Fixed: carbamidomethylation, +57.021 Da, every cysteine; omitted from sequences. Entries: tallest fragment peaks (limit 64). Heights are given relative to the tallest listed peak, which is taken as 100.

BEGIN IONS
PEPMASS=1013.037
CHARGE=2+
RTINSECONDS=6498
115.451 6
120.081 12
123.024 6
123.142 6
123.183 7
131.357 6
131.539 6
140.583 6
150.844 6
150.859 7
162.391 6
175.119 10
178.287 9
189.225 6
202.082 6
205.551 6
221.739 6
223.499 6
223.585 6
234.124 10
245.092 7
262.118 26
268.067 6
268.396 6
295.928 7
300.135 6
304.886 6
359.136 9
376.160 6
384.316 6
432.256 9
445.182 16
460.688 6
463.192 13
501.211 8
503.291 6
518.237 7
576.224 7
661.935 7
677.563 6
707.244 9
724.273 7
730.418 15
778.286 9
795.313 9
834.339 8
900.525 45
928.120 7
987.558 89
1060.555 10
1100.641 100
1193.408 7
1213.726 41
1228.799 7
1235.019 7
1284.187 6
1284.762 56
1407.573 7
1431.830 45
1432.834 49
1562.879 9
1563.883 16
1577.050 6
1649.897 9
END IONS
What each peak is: 175.12 y1 +R; 432.26 y4 +SVA; 503.29 y5 +A; 730.42 y7 +NL; 900.53 y9 +GL; 987.56 y10 +S; 1100.64 y11 +I; 1213.73 y12 +I; 1284.76 y13 +A; 1431.83 y14 +F; 1562.88 y15 +M; 1649.90 y16 +S; 262.12 b2 +NF; 376.16 b3 +N; 463.19 b4 +S; 245.09 b2-17; 359.14 b3-17; 445.18 b4-18; 576.22 b5-18; 724.27 b6-17; 795.31 b7-17; 234.12 a2; 202.08 internal-NS; 120.08 immonium F; 1432.83 y14 13C; 1563.88 y15 13C
Sequence: NFNSMFAIISGLNLASVAR [99%]
Modifications: none
Formula: C90H145N25O26S
Theoretical neutral mass: 2024.0513 Da
Intensity explained: 71%
Cleavages seen: 13 of 18
Species: Homo sapiens
Precursor neutral mass: 2024.059 Da
Order not fixed by the main ion series: N1-F2, G11-L12, N13-L14, S16-A18

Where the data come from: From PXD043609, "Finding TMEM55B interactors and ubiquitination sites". Organism(s): Homo sapiens. The study asks how the lysosomal protein TMEM55B coordinates cellular responses to oxidative stress. GFP-tagged TMEM55B (wild type or the PPXY-motif mutant P66A) was immunoprecipitated from U2OS cells treated with or without sodium arsenite, and the interactors and ubiquitination sites of TMEM55B were identified by mass spectrometry. Sample details: strain: U2OS; material: cells; genotype: overexpression of TMEM55B-GFP; extract: GFP immunoprecipitation, gel bands. Proteins were digested with trypsin. Instrument = Orbitrap Fusion Lumos; fragmentation = HCD.